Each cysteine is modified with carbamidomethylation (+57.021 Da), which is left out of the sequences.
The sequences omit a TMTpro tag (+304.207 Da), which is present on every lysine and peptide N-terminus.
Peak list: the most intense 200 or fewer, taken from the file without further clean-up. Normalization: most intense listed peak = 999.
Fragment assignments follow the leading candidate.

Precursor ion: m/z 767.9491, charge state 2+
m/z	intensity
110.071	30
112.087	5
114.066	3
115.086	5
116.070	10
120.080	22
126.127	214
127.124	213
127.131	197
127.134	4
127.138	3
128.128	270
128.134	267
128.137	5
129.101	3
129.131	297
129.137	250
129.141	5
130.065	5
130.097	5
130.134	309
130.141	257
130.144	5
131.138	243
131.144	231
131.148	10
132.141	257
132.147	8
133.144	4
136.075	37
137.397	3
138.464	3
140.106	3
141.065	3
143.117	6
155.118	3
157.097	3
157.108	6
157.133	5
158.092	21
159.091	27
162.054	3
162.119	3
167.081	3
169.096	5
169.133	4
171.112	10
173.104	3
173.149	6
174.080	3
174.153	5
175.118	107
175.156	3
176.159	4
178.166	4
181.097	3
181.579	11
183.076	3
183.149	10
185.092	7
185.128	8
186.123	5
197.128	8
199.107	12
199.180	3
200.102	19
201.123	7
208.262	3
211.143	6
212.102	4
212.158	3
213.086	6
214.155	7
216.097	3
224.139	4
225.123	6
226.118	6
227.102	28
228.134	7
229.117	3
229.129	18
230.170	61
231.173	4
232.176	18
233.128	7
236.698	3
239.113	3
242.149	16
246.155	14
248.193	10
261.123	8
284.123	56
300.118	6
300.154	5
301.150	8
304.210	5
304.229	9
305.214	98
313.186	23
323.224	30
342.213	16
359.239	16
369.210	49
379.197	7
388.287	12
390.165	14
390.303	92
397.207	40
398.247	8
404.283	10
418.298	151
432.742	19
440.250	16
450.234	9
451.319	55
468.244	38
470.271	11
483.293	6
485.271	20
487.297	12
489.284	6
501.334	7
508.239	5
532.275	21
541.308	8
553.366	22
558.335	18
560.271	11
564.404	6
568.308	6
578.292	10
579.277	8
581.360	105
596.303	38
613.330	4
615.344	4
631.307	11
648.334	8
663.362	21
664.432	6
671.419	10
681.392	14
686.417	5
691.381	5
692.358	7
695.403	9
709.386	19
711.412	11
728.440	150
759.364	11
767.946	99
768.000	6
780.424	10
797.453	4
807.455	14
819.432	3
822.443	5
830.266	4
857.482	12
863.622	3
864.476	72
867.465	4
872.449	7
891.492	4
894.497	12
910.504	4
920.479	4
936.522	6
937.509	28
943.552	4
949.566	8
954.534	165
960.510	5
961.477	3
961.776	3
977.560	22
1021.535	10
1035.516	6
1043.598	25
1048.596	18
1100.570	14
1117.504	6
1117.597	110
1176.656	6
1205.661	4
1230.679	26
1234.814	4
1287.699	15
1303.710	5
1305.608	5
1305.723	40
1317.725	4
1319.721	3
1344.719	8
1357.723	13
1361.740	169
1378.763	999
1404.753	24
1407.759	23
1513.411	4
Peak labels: 112.087: immonium R-NH3 | 126.127: reporter | 127.124: reporter | 127.131: reporter | 127.134: reporter | 127.138: reporter | 128.128: reporter | 128.134: reporter | 128.137: reporter | 129.131: reporter | 129.137: reporter | 129.141: reporter | 130.134: reporter | 130.141: reporter | 130.144: reporter | 131.138: reporter | 131.144: reporter | 131.148: reporter | 132.141: reporter | 132.147: reporter | 133.144: reporter | 136.075: immonium Y | 157.108: y1-H2O | 158.092: y1-NH3 | 175.118: y1 | 229.129: y2-NH3 | 242.149: internal GLA | 246.155: y2 | 284.123: internal PEG | 300.154: internal EGL | 305.214: whole tag | 313.186: internal LAQ | 342.213: y3-NH3 | 359.239: y3 | 390.165: internal YPE | 390.303: a1 | 397.207: internal PEGL | 418.298: b1 | 468.244: internal PEGLA | 470.271: y4-NH3 | 487.297: y4 | 541.308: y5-NH3 | 553.366: a2 | 558.335: y5 | 581.360: b2 | 596.303: internal PEGLAQ | 671.419: y6 | 711.412: y7-NH3 | 728.440: y7 | 767.946: prec 2+ | 807.455: b4 | 857.482: y8 | 864.476: b5 | 936.522: y9-H2O | 937.509: y9-NH3 | 949.566: a6 | 954.534: y9 | 977.560: b6 | 1048.596: b7 | 1100.570: y10-NH3 | 1117.597: y10 | 1176.656: b8
Hits:
1. LYPEGLAQLAR (99%)
Modifications: only the fixed ones | Intensity explained: 66% | Precursor neutral mass: 1533.884 Da | Residues whose order the peaks leave open: none

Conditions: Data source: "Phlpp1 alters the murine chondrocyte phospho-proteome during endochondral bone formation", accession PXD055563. The sample derives from Mus musculus. Recorded for this sample: material: chondrocytes; extract: total protein (unenriched); fraction: 11. Proteins were digested with trypsin. Measurements were performed with Orbitrap Fusion Lumos as the instrument.